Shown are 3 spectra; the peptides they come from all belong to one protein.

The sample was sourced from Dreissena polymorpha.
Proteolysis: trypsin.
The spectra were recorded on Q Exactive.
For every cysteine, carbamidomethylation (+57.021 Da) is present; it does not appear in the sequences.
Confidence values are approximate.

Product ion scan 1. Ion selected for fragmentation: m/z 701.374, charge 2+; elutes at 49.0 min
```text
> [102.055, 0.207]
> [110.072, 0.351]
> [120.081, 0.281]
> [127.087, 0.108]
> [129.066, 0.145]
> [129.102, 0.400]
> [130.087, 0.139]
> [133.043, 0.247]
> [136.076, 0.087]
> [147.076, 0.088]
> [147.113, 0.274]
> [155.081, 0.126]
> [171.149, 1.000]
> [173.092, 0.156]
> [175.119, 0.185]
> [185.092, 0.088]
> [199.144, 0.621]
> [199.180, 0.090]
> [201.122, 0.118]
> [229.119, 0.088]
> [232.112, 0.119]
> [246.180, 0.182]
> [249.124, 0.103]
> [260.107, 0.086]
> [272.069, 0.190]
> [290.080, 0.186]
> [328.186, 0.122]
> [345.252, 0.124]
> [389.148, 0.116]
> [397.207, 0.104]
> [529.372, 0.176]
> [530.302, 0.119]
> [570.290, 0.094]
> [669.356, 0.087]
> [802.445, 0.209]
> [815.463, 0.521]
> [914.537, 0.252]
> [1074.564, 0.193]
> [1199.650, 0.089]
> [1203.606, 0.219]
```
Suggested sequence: VVECVNGDALVVK (0.99)
What each peak is:
147.113  y1
246.180  y2
345.252  y3
529.372  y5
815.463  y8
914.537  y9
1074.564  y10
1203.606  y11
199.144  b2
328.186  b3
129.102  y1-H2O
130.087  y1-NH3
171.149  a2
201.122  int. VE-CO
229.119  int. VE
232.112  int. CV-CO
260.107  int. CV
272.069  int. EC-H2O
290.080  int. EC
389.148  int. VEC
102.055  immonium E
133.043  immonium C(cam)

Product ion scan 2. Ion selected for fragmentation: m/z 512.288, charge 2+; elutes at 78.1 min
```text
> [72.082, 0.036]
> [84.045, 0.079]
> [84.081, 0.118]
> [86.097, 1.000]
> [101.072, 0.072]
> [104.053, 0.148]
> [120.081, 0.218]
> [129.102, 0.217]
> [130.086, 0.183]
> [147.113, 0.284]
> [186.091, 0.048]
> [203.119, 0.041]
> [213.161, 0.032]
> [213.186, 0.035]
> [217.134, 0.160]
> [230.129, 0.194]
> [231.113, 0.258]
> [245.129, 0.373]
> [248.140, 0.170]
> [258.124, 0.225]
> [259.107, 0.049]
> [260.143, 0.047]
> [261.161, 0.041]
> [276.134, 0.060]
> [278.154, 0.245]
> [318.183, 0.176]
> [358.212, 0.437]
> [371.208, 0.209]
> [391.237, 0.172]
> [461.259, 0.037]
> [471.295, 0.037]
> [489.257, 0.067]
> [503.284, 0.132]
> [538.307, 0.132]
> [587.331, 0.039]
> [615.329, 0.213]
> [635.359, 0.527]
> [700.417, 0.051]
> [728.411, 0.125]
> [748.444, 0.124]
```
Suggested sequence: QFLPFLMK (0.99)
What each peak is:
147.113  y1
278.154  y2
391.237  y3
538.307  y4
635.359  y5
318.183  y5++
748.444  y6
276.134  b2
129.102  y1-H2O
130.086  y1-NH3
260.143  y2-H2O
258.124  b2-H2O
259.107  b2-NH3
371.208  b3-H2O
615.329  b5-H2O
728.411  b6-H2O
101.072  a1
248.140  a2
503.284  precursor-H2O++
217.134  int. PF-CO
245.129  int. PF
261.161  int. FL
358.212  int. FLP
471.295  int. LPFL
489.257  int. PFLM
84.045  immonium Q-NH3
84.081  immonium K-NH3
86.097  immonium L/I
104.053  immonium M
120.081  immonium F

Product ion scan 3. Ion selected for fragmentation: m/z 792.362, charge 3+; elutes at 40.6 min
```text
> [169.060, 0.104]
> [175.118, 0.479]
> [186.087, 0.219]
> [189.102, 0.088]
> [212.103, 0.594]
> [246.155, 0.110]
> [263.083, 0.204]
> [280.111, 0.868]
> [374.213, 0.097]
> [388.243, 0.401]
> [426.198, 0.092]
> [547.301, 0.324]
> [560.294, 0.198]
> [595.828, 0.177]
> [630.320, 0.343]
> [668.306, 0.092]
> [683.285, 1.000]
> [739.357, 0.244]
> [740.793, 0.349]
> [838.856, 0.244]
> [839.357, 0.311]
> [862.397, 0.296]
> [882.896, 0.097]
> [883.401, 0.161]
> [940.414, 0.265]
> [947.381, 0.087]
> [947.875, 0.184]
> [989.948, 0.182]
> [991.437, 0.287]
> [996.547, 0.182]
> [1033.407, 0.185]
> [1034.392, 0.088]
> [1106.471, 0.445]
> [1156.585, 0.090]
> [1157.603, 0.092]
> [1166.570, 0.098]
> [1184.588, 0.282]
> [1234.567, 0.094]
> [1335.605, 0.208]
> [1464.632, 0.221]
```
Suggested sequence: ANPNVDNSVETKDEACAWQAR (0.99)
What each peak is:
175.118  y1
246.155  y2
374.213  y3
560.294  y4
862.397  y7
991.437  y8
1106.471  y9
1234.567  y10
1335.605  y11
668.306  y11++
882.896  y15++
940.414  y16++
989.948  y17++
186.087  b2
169.060  b2-NH3
426.198  int. PNVD
883.401  y15++ iso1

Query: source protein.
Staphylococcal nuclease domain-containing protein 1 (DPMN_051193, A0A9D4CJC2).

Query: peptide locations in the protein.
ANPNVDNSVETKDEACAWQAR (51-71), VVECVNGDALVVK (345-357), QFLPFLMK (513-520).

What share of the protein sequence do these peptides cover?
That is 42 of 907 residues, so 5%.